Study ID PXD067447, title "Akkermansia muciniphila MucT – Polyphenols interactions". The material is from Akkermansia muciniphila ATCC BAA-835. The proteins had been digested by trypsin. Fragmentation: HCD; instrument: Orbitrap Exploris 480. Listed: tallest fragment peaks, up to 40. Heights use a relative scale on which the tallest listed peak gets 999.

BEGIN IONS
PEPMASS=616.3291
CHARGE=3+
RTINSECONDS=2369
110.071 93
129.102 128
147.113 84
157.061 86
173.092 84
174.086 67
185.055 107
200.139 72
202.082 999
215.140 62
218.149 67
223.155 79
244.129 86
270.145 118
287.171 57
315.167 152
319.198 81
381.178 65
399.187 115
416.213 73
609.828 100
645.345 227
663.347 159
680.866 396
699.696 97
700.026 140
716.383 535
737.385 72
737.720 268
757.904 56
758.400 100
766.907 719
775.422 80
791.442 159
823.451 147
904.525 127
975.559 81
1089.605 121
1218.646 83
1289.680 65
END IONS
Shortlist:
1) SNITAAAENAIKSWATAK (prob. 0.99)
Mods: none | Calculated mass: 1845.9585 Da | Share of listed intensity explained: 83% | Bond coverage: 14 of 17 | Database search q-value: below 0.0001 | Precursor neutral mass: 1845.965 Da | Order taken from the database: S1-N2, S13-A15
Matched peaks: 129.102: y1-H2O, 147.113: y1, 173.092: int TA, 174.086: a2, 185.055: b2-NH3, 200.139: y2-H2O, 202.082: b2, 215.140: int IT, 218.149: y2, 244.129: int TAA, 287.171: a3, 315.167: b3, 319.198: y3, 399.187: b4-NH3, 416.213: b4, 609.828: y11++, 645.345: y12++, 663.347: y6, 680.866: y13++, 716.383: y14++, 757.904: y15-H2O++, 758.400: y15-NH3++, 766.907: y15++, 791.442: y7, 823.451: y16++, 904.525: y8, 975.559: y9, 1089.605: y10, 1218.646: y11, 1289.680: y12